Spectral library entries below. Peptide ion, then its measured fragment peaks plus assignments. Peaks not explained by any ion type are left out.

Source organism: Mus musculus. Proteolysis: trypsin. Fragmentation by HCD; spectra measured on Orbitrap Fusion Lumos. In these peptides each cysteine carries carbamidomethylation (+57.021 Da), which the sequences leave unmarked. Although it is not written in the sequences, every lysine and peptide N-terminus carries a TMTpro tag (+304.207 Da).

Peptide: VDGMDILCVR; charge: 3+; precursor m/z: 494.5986
x:104.053 relInt:24 ion:Imm-M
x:158.092 relInt:3 ion:y1-17
x:175.119 relInt:19 ion:y1
x:201.124 relInt:19 ion:int DI-28
x:229.118 relInt:4 ion:int DI
x:232.112 relInt:11 ion:int CV-28
x:247.075 relInt:3 ion:int MD
x:257.161 relInt:8 ion:y2-17
x:260.107 relInt:2 ion:int CV
x:274.122 relInt:7 ion:int LC
x:274.155 relInt:3 ion:y4^2+
x:274.188 relInt:10 ion:y2
x:304.097 relInt:2 ion:int DGM
x:305.215 relInt:9 ion:cleaved tag
x:342.203 relInt:2 ion:int DIL
x:376.288 relInt:8 ion:a1
x:387.206 relInt:2 ion:int ILC
x:404.283 relInt:19 ion:b1
x:417.192 relInt:11 ion:y3-17
x:434.218 relInt:60 ion:y3
x:491.316 relInt:3 ion:a2
x:519.311 relInt:27 ion:b2
x:530.276 relInt:5 ion:y4-17
x:547.303 relInt:100 ion:y4
x:576.332 relInt:88 ion:b3
x:660.387 relInt:30 ion:y5
x:679.377 relInt:9 ion:a4
x:689.364 relInt:3 ion:b4-18
x:707.373 relInt:14 ion:b4
x:757.401 relInt:2 ion:y6-18
x:775.414 relInt:42 ion:y6
x:804.390 relInt:4 ion:b5-18
x:822.400 relInt:75 ion:b5
x:935.484 relInt:6 ion:b6
Chance of being right: 0.99